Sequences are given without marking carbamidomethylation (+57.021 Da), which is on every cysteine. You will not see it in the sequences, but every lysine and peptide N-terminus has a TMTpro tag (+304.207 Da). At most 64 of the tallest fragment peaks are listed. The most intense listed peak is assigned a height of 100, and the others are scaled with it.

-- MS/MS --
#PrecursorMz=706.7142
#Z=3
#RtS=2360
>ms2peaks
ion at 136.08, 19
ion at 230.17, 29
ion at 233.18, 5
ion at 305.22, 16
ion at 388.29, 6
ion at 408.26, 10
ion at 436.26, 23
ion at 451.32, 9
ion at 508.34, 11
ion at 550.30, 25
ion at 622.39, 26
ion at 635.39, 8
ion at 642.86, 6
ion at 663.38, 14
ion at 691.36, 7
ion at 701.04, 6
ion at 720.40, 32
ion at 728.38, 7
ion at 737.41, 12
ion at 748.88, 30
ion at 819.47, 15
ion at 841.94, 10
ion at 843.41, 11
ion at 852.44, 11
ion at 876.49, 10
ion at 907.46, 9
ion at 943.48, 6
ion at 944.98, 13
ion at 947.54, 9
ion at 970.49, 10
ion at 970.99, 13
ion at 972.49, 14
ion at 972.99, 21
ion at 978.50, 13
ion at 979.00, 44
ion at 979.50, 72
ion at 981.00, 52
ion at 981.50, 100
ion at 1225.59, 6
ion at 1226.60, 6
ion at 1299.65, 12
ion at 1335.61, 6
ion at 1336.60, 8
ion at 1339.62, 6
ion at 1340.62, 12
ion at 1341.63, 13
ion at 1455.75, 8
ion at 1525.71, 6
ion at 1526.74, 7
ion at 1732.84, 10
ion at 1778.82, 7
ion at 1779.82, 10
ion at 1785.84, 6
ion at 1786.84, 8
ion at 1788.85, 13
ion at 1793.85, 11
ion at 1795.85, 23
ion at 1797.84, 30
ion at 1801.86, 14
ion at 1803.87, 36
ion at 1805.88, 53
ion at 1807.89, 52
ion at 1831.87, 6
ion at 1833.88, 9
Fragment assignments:
ion	m/z
Imm-Y	136.08
intact tag	305.22
a1	408.26
b1	436.26
y1	451.32
y2	508.34
b2	550.30
y3	622.39
a3	635.39
b3	663.38
b10²⁺	691.36
prec-NH3³⁺	701.04
b4	720.40
y11²⁺	728.38
y4	737.41
b11²⁺	748.88
b5	819.47
y13²⁺	841.94
y5	852.44
b6	876.49
b7	947.54
y11	1455.75
First choice: MNLGVGAYRDDNGK
Assignment confidence: 99%
Theoretical neutral mass: 2117.1185 Da; Error: +1.1 ppm; Explained intensity: 29%; Cleavages seen: 12 of 13; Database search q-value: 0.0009; Precursor neutral mass: 2117.121 Da

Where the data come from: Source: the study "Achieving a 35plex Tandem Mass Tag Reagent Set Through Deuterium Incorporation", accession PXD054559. The sample derives from Homo sapiens. Sample conditions: material: cells. enzyme=trypsin. Fragmentation was carried out by HCD.